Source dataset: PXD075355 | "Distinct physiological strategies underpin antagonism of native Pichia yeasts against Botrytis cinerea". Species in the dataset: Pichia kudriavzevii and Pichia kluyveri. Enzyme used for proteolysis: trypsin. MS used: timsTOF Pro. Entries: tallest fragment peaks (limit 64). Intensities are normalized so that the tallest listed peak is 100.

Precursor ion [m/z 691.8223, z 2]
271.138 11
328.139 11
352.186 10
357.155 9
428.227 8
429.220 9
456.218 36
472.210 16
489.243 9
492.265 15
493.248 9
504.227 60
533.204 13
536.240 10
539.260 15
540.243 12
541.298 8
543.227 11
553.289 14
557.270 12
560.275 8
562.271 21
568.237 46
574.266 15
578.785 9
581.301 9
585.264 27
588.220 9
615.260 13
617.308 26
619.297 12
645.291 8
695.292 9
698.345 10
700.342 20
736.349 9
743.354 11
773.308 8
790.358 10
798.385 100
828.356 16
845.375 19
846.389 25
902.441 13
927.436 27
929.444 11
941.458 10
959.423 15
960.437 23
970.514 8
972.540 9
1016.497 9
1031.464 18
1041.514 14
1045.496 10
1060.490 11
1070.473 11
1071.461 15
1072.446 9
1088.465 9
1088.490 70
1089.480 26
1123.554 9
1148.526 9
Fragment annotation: 352.186 (y3+ +GIY), 798.385 (y6+ +PYW), 927.436 (y7+ +E), 357.155 (b4+), 456.218 (b5+ +V), 585.264 (b6+ +E), 845.375 (b8+ +PY), 1031.464 (b9+ +W), 1088.490 (b10+ +G), 568.237 (b6-NH3+), 828.356 (b8-NH3+), 1070.473 (b10-H2O+), 1071.461 (b10-NH3+), 428.227 (a5+), 557.270 (a6+), 1060.490 (a10+), 504.227 (PYWG internal), 617.308 (PYWGI internal)
Possible peptides:
  GQNGVEPYWGIY - 0.99
PTMs: none
Calculated monoisotopic mass: 1381.6303 Da
Error: -0.2 ppm
Intensity explained: 48%
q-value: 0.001
Neutral mass: 1381.630 Da
Cleavage: one end was not made by the enzyme